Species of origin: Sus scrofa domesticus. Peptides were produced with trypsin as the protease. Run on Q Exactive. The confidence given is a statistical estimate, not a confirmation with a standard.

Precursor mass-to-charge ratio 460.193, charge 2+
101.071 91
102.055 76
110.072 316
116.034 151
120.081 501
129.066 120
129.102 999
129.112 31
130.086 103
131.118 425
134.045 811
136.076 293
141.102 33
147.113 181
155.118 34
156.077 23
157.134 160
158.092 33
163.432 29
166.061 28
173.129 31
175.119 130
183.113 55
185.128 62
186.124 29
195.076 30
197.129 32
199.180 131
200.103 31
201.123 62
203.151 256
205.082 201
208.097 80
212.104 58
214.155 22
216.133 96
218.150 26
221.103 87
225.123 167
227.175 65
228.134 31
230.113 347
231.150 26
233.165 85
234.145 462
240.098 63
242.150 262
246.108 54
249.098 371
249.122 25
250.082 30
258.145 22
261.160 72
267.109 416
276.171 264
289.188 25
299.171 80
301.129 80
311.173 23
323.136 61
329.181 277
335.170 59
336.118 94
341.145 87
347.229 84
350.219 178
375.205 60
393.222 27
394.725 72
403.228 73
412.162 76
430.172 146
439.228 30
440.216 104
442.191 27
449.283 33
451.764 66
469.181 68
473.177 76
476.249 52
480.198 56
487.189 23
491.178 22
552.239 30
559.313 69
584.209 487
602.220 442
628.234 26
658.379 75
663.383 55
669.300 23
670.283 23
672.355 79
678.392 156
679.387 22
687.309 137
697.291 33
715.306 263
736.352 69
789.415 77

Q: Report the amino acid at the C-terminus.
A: D (aspartate).

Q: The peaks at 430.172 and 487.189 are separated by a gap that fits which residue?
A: The difference is 57.017, which corresponds to glycine (G), residue mass 57.021.

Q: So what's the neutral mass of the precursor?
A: 918.371 Da. Working: subtract the proton mass 1.00728 from the m/z, then multiply by 2.

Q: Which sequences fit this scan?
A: {"EHYGDLAD": "99%"}

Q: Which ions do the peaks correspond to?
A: {"102.055": "a1", "110.072": "imm. H", "116.034": "y1-H2O", "134.045": "y1", "136.076": "imm. Y", "205.082": "y2", "249.098": "b2-H2O", "267.109": "b2", "336.118": "internal-YGD", "412.162": "b3-H2O", "430.172": "b3", "469.181": "b4-H2O", "473.177": "internal-HYGD", "487.189": "b4", "584.209": "b5-H2O", "602.220": "b5", "687.309": "a6", "697.291": "b6-H2O", "715.306": "b6"}